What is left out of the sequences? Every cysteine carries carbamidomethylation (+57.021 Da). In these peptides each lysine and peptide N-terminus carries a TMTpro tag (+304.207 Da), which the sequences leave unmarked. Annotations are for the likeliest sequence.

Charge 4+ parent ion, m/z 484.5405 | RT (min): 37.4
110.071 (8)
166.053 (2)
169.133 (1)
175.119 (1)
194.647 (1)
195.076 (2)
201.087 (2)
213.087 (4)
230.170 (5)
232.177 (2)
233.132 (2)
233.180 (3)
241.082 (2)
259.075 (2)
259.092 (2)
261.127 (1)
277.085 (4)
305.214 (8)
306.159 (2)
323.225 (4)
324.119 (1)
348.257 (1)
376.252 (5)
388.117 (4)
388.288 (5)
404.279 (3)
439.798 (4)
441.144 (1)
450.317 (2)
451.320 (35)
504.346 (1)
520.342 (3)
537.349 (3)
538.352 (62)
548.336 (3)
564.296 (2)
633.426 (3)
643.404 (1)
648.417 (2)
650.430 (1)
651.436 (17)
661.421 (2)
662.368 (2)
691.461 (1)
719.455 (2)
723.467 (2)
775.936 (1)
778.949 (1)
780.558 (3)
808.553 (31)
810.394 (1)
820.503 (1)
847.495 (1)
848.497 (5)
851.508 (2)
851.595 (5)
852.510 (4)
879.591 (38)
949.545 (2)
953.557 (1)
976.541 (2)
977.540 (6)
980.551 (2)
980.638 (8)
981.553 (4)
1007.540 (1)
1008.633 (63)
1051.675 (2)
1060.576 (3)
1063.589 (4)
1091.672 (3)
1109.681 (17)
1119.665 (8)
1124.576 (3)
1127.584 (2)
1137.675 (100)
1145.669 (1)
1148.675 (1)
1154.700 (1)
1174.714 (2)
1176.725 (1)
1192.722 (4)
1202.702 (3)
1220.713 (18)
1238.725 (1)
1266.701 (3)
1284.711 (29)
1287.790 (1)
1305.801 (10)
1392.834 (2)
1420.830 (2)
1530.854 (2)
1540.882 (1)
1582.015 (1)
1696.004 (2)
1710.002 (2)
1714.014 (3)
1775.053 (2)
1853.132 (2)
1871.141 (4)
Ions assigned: internal-AE = 201.087, internal-M[Oxidation]L-CO = 233.132, internal-EE-H2O = 241.082, internal-EM[Oxidation]-H2O = 259.075, internal-EE = 259.092, internal-M[Oxidation]L = 261.127, internal-EM[Oxidation] = 277.085, intact tag = 305.214, a1 = 348.257, b1 = 376.252, y1 = 451.320, internal-KA = 504.346, y2-H2O = 520.342, y2 = 538.352, y7++ = 564.296, y3-H2O = 633.426, y3 = 651.436, a2 = 780.558, b2 = 808.553, a3 = 851.595, b3 = 879.591, a4 = 980.638, b4 = 1008.633, y7-CH4SO = 1063.589, a5 = 1109.681, b5-H2O = 1119.665, y7 = 1127.584, b5 = 1137.675, b6-CH4SO = 1220.713, b6-H2O = 1266.701, b6 = 1284.711, b8-CH4SO = 1420.830
Call: AKAEEM[Oxidation]LSK [99%]
Mass error: +0.0 ppm
Protein's organism: Rattus norvegicus
Measured neutral mass: 1934.133 Da

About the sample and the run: The biological material was derived from Rattus norvegicus. Experimental condition: material: hippocampus; time: aged (70 weeks old at start); tmt mix: ethanol gavage and water gavage rats; fraction: 17. Peptides were produced with trypsin as the protease. Run on Q Exactive HF.